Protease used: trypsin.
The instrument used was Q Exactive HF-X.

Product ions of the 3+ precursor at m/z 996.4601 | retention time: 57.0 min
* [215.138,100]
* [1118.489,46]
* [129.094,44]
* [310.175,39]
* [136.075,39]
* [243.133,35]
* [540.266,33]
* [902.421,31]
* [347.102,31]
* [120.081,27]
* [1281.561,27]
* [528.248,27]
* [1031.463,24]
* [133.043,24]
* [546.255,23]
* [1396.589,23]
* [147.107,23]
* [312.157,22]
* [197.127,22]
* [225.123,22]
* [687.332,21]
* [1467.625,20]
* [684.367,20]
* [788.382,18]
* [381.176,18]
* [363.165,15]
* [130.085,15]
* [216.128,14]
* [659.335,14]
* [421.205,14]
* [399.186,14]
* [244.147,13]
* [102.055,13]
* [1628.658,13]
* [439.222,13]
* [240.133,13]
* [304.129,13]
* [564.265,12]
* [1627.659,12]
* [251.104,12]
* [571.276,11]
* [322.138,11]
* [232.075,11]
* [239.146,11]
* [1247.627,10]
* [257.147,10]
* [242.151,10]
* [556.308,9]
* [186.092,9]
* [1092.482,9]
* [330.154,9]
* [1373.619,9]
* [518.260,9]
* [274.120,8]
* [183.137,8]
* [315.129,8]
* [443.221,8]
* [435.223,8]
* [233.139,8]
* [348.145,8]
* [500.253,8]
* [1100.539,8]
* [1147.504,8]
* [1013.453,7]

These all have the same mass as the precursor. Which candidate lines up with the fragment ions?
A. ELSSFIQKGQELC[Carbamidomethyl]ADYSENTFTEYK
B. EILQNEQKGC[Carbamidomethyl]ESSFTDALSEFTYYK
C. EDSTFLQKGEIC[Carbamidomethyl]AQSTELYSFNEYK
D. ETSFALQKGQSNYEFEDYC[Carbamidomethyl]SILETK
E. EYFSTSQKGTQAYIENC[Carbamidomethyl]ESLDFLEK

Best fit: A

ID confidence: 99%
Fragment annotation:
215.138 → a2
1118.489 → y9
310.175 → y2
136.075 → immonium Y
243.133 → b2
540.266 → y4
902.421 → y7
347.102 → int. C[Carbamidomethyl]AD
120.081 → immonium F
1281.561 → y10
1031.463 → y8
133.043 → immonium C(cam)
546.255 → b5-H2O
1396.589 → y11
312.157 → b3-H2O
225.123 → b2-H2O
687.332 → y5
1467.625 → y12
788.382 → y6
363.165 → int. NTF
130.085 → y1-NH3
659.335 → b6-H2O
421.205 → y3-H2O
399.186 → b4-H2O
102.055 → a1
1628.658 → y13 13C
439.222 → y3
304.129 → int. SSF-H2O
564.265 → b5
1627.659 → y13
251.104 → int. YS
322.138 → int. SSF
232.075 → int. C[Carbamidomethyl]A
1247.627 → b11
242.151 → int. IQ
274.120 → int. LC[Carbamidomethyl]
315.129 → int. GQE
443.221 → int. KGQE
435.223 → int. LSSF
1147.504 → y19-NH3²⁺
1013.453 → y8-H2O